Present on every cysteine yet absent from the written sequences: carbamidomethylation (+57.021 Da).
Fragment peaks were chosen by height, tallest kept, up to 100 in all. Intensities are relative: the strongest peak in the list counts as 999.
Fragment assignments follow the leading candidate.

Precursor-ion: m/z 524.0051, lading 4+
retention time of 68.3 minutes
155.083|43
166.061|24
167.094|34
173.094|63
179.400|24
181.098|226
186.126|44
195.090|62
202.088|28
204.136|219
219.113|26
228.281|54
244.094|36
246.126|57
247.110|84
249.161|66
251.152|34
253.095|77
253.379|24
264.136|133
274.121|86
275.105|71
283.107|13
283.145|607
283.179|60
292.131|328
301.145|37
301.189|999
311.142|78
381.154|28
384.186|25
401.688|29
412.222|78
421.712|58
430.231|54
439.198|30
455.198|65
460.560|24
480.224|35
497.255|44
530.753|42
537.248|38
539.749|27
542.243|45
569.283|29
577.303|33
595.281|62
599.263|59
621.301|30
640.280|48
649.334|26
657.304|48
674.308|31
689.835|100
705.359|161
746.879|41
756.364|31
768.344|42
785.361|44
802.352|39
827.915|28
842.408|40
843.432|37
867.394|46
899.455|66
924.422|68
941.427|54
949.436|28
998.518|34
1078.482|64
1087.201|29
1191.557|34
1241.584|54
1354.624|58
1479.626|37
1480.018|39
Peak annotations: 204.14 (y2); 301.19 (y3); 430.23 (y4); 577.30 (y5); 705.36 (y7); 842.41 (y8); 421.71 (y8++); 899.46 (y9); 998.52 (y10); 1241.58 (y12); 621.30 (y12++); 689.84 (y13++); 827.92 (y15++); 311.14 (b2); 439.20 (b3); 186.13 (y2-H2O); 283.18 (y3-H2O); 412.22 (y4-H2O); 949.44 (b7-H2O); 1078.48 (b8-NH3); 539.75 (b8-NH3++); 283.15 (a2); 155.08 (internal-PG); 167.09 (internal-GH-CO); 195.09 (internal-GH); 219.11 (internal-AF); 244.09 (internal-DQ); 251.15 (internal-IH); 253.10 (internal-HD); 264.14 (internal-YQ-CO); 292.13 (internal-YQ); 381.15 (internal-HDQ); 455.20 (internal-YQY); 480.22 (internal-HDQV)
Candidate sequences:
1. FYQYIHDQVGHGAFEPGK, 99%
Molecular formula: C98H133N25O27 | Cleavages seen: 12 of 17 | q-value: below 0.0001 | Species: Bombyx mori

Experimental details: Sample species: Bombyx mori. The sample: material: whole animal; time: egg, freshly laid (white); stage: egg. Digestion protease: trypsin. MS/MS on Orbitrap Exploris 480, fragmentation by HCD.